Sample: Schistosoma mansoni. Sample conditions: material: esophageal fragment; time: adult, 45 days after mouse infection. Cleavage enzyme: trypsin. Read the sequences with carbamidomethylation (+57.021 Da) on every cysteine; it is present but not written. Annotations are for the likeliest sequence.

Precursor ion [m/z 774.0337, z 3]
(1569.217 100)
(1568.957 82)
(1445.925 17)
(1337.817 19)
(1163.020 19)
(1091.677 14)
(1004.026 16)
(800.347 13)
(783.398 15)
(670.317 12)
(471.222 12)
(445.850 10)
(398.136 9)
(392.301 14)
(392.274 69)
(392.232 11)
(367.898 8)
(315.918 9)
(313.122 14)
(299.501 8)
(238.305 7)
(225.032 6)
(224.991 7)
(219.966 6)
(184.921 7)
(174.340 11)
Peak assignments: [(313.122, "y2"), (471.222, "b4"), (670.317, "b6"), (783.398, "b7")]
Match: NDQLQALFTESEFVNSALYM
Probability correct: 60%
Other contenders: none in contention